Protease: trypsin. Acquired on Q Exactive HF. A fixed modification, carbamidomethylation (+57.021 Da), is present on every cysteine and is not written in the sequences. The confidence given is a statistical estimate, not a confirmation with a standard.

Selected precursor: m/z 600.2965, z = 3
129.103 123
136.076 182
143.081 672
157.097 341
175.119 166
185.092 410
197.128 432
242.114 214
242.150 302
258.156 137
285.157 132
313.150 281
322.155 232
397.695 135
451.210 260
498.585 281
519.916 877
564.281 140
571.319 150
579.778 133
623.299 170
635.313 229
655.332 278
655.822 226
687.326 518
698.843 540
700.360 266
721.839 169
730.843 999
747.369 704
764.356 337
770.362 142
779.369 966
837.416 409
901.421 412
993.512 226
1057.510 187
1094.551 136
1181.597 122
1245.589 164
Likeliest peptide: AAVPSGASTGVHEALEM(ox)R
Est. probability: 99%
Other candidates: nothing close
Mods: oxidation on M17 | Elemental formula: C74H123N23O27S | Monoisotopic mass: 1797.8679 Da | Mass error: -0.2 ppm | Intensity explained: 93% | Backbone bonds with an ion: 13 of 17 | Observed mass: 1797.868 Da | Order taken from the database: G6-A7, G10-V11, L15-E16
Fragment ions: [(129.10, "int GV-28"), (143.08, "b(2)"), (157.10, "int GV"), (175.12, "y(1)"), (185.09, "int PS"), (197.13, "int VP"), (242.11, "int PSG"), (242.15, "b(3)"), (258.16, "y(2)-64"), (313.15, "int PSGA"), (322.16, "y(2)"), (451.21, "y(7)(2+)"), (519.92, "y(15)(3+)"), (564.28, "y(4)"), (571.32, "y(5)-64"), (579.78, "y(10)(2+)"), (623.30, "y(11)(2+)"), (635.31, "y(5)"), (655.33, "y(13)-64(2+)"), (687.33, "y(13)(2+)"), (698.84, "y(14)-64(2+)"), (700.36, "y(6)-64"), (721.84, "y(14)-18(2+)"), (730.84, "y(14)(2+)"), (747.37, "y(15)-64(2+)"), (764.36, "y(6)"), (770.36, "y(15)-18(2+)"), (779.37, "y(15)(2+)"), (837.42, "y(7)-64"), (901.42, "y(7)"), (993.51, "y(9)-64"), (1057.51, "y(9)"), (1094.55, "y(10)-64"), (1181.60, "y(11)-64"), (1245.59, "y(11)")]